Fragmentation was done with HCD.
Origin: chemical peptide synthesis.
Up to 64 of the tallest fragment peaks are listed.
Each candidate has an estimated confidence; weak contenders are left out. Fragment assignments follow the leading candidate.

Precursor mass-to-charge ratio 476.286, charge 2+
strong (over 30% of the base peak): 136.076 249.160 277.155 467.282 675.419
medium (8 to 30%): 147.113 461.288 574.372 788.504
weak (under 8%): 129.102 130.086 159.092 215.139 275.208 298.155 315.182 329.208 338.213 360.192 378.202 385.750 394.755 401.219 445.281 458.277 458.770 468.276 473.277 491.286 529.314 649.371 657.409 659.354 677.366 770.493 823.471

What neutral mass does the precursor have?
950.557 Da = 2 × (m/z − 1.00728).

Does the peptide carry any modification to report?
None to report.

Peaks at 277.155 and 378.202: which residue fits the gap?
A gap of 101.047 fits threonine (T), residue mass 101.048.

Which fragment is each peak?
y1 = 147.113 | y2 = 275.208 | y3 = 461.288 | y4 = 574.372 | y5 = 675.419 | y5^2 = 338.213 | y6 = 788.504 | y6^2 = 394.755 | b2 = 277.155 | b3 = 378.202 | b4 = 491.286 | b5 = 677.366 | y1-H2O = 129.102 | y1-NH3 = 130.086 | y5-H2O = 657.409 | y5-H2O^2 = 329.208 | y6-H2O = 770.493 | y6-H2O^2 = 385.750 | b3-H2O = 360.192 | b4-H2O = 473.277 | b5-H2O = 659.354 | a2 = 249.160 | a5 = 649.371 | precursor-H2O^2 = 467.282 | int(LT) = 215.139 | int(WK) = 315.182 | int(TLW) = 401.219 | int(TLWK) = 529.314 | immonium Y = 136.076 | immonium W = 159.092

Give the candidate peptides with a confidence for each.
YLTLWKK (0.99)